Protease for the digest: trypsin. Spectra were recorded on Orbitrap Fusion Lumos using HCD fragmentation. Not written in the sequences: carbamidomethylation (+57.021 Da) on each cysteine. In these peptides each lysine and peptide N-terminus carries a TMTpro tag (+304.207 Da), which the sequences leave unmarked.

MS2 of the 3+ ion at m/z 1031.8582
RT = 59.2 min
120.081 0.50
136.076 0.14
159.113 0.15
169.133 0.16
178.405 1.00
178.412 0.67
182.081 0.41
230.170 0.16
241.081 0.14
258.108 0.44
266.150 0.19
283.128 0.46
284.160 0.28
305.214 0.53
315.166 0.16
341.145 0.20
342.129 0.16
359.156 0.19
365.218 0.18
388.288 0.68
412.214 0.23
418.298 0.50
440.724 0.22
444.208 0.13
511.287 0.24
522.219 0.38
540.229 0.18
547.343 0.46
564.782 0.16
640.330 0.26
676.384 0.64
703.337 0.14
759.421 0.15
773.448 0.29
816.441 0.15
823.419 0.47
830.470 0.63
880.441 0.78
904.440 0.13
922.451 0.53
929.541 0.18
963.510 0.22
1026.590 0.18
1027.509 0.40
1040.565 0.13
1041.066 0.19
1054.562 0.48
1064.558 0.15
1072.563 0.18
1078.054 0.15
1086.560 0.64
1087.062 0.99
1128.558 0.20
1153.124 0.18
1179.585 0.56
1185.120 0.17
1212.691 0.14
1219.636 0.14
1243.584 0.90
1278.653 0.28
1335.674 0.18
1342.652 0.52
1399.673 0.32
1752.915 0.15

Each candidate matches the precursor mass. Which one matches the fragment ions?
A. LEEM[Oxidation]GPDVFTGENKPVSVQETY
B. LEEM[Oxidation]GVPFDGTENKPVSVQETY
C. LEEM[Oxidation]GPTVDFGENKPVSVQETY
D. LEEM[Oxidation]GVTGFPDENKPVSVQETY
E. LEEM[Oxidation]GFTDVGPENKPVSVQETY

E

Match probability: 99%
Ions assigned: imm(F) at 120.081 | imm(Y) at 136.076 | y1 at 182.081 | int(QE) at 258.108 | int(PVS-H2O) at 266.150 | y2 at 283.128 | int(PVS) at 284.160 | cleaved tag at 305.214 | int(SVQ) at 315.166 | int(PEN) at 341.145 | int(QET) at 359.156 | b1 at 418.298 | int(SVQE) at 444.208 | int(PVSVQ) at 511.287 | y4-H2O at 522.219 | y4 at 540.229 | b2 at 547.343 | int(PVSVQE) at 640.330 | b3 at 676.384 | b4-CH4SO at 759.421 | int(PENK) at 773.448 | b5-CH4SO at 816.441 | b4 at 823.419 | b5 at 880.441 | y8-H2O at 904.440 | y8 at 922.451 | b6-CH4SO at 963.510 | b6 at 1027.509 | b7-CH4SO at 1064.558 | b14-NH3^2 at 1078.054 | b14^2 at 1086.560 | b14^2 isotope at 1087.062 | b7 at 1128.558 | b8-CH4SO at 1179.585 | b8 at 1243.584 | b9-CH4SO at 1278.653 | b10-CH4SO at 1335.674 | b9 at 1342.652 | b10 at 1399.673